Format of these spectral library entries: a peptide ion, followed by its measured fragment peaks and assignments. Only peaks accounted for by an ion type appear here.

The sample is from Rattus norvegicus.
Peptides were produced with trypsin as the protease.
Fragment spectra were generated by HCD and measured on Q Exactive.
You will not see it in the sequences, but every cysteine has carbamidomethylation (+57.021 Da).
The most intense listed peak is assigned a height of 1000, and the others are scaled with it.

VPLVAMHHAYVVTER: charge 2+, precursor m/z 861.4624
> 169.134   205 a2+
> 175.119   390 y1+
> 183.149   107 internal-PL-CO
> 197.129   392 b2+
> 211.144   276 internal-PL
> 310.213   624 b3+
> 405.207   107 y3+
> 409.282   206 b4+
> 480.314   246 b5+
> 504.276   106 y4+
> 512.290   106 internal-PLVAM
> 611.359   105 b6+
> 649.347   119 internal-PLVAMH
> 657.325   98 y11++
> 720.422   150 a7+
> 748.416   218 b7+
> 766.408   285 y6+
> 811.930   137 y14++
> 837.446   579 y7+
> 885.476   122 b8+
> 974.505   1000 y8+
> 1111.557   870 y9+
> 1242.599   487 y10+
> 1313.644   623 y11+
> 1412.698   197 y12+
> 1525.777   226 y13+
ID confidence: high, 99%

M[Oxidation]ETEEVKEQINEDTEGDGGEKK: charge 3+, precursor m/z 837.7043
> 147.113   322 y1+
> 249.089   518 a2+
> 259.072   305 b2-H2O+
> 275.205   360 y2+
> 277.085   1000 b2+
> 378.129   592 b3+
> 518.296   554 y5+
> 690.342   640 y7+
> 819.368   488 y8+
> 920.444   459 y9+
> 1035.466   761 y10+
> 1164.489   414 y11+
> 1278.544   547 y12+
ID confidence: high, 99%

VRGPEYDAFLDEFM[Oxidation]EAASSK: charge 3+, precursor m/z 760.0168
> 147.112   189 y1+
> 201.124   159 internal-LD-CO
> 229.118   176 internal-LD
> 234.146   183 y2+
> 245.075   127 internal-DE
> 321.177   347 y3+
> 392.214   253 y4+
> 463.253   208 y5+
> 539.295   166 b5+
> 592.293   260 y6+
> 675.331   147 y7-CH4SO+
> 739.331   313 y7+
> 817.383   559 b7+
> 822.402   171 y8-CH4SO+
> 886.398   319 y8+
> 888.420   952 b8+
> 951.443   125 y9-CH4SO+
> 1007.494   259 a9+
> 1015.443   202 y9+
> 1035.487   1000 b9+
> 1066.469   280 b19++
> 1130.464   603 y10+
> 1148.577   211 b10+
> 1243.558   182 y11+
> 1263.603   167 b11+
> 1392.631   118 b12+
ID confidence: high, 99%

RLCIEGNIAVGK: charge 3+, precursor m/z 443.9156
> 147.113   735 y1+
> 186.124   355 y2-H2O+
> 204.135   780 y2+
> 303.203   451 y3+
> 374.240   520 y4+
> 430.223   1000 b3+
> 543.311   523 b4+
> 658.388   319 y7+
> 843.412   389 b7+
ID confidence: high, 99%